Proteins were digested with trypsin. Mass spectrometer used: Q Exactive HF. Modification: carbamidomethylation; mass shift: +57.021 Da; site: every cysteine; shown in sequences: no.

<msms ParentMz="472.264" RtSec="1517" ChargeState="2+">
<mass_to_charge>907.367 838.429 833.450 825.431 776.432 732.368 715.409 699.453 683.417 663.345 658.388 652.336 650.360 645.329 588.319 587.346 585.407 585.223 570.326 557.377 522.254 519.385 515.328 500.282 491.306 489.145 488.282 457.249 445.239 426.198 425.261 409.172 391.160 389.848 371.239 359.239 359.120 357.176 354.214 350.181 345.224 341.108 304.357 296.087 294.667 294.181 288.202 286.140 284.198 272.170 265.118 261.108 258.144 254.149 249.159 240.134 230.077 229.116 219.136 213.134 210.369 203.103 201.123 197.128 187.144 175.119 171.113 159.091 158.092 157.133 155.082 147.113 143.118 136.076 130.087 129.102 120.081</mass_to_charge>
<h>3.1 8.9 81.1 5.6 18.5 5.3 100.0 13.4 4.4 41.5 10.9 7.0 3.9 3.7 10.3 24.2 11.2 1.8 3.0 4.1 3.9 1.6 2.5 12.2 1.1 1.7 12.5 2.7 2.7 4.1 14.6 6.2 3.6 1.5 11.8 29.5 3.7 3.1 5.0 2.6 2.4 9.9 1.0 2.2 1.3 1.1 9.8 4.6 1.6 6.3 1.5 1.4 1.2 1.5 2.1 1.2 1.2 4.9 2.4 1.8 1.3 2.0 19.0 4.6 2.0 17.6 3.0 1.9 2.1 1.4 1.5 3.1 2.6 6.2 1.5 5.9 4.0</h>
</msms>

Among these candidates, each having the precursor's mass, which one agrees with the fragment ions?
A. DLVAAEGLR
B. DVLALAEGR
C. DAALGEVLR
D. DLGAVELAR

D, DLGAVELAR. Matched b and y ions per candidate: 5 for A, 1 for B, 2 for C and 10 for D.

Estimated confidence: secure, 98%
Fragment ions: 158.092 [y1-NH3], 175.119 [y1], 201.123 [a2], 229.116 [b2], 258.144 [a3], 286.140 [b3], 294.181 [y5²⁺], 357.176 [b4], 359.239 [y3], 488.282 [y4], 570.326 [y5-NH3], 587.346 [y5], 658.388 [y6], 715.409 [y7]